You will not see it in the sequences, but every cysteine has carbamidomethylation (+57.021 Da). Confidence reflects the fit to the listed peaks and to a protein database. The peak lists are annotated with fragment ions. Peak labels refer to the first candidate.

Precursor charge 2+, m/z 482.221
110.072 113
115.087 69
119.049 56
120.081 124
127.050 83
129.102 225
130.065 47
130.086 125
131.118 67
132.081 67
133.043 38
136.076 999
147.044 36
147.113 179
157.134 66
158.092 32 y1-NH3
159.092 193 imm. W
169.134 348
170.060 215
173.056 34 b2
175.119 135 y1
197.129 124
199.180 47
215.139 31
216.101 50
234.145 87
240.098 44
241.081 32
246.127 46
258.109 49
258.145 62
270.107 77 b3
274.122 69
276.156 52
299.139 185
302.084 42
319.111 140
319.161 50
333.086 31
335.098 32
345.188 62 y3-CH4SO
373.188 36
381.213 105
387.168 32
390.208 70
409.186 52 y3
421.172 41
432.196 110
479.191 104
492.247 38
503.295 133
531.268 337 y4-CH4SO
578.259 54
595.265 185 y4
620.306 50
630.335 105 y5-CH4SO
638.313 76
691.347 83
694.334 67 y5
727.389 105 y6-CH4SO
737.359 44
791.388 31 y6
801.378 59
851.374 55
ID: GDPVWSM(+15.99)R (highly likely, 90%)
Formula: C41H62N12O13S | Calculated monoisotopic mass: 962.4280 Da | Matched intensity: 22% | Residues whose order the peaks leave open: G1-D2, S6-M7

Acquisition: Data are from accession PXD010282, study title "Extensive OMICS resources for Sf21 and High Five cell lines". Organisms in this study: Spodoptera frugiperda and Trichoplusia ni. Sample details: strain: Sf21; material: cells; extract: tryptic peptides, high pH reversed-phase prefractionated; method: MaxQuant Andromeda peak list, HCD FTMS. The protein sample was treated with trypsin for digestion. The peak lists were processed by MaxQuant, which moves fragments of known charge to their 1+ m/z.